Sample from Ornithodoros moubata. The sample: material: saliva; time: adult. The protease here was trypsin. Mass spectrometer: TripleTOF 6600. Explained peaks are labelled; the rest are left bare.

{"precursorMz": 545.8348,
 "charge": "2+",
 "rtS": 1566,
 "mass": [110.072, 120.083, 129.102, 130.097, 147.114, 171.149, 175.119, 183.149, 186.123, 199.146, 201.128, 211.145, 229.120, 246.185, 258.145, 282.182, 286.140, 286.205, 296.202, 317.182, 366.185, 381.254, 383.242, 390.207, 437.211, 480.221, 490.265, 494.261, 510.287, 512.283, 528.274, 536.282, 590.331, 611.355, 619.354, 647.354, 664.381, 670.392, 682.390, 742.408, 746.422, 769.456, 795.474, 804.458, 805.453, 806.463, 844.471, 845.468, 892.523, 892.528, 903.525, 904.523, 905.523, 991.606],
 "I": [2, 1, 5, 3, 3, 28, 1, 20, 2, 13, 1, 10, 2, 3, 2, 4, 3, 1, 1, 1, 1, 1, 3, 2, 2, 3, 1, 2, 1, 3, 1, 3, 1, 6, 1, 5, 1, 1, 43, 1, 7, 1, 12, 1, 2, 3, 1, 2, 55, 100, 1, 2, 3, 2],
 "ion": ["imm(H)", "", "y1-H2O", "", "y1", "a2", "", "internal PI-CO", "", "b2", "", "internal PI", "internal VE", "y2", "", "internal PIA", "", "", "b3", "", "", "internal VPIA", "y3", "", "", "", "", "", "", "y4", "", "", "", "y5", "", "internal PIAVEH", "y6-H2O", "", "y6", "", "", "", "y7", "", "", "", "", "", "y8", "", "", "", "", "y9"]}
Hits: {"VVPIAVEHVK": 0.99}
PTMs: none | Elemental formula: C51H87N13O13 | Calculated monoisotopic mass: 1089.6546 Da | Mass error: +0.4 ppm | Intensity explained: 58% | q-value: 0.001 | Source protein: SHSP domain-containing protein (A0A1Z5L5U6) | Organism: Ornithodoros moubata | Neutral mass: 1089.655 Da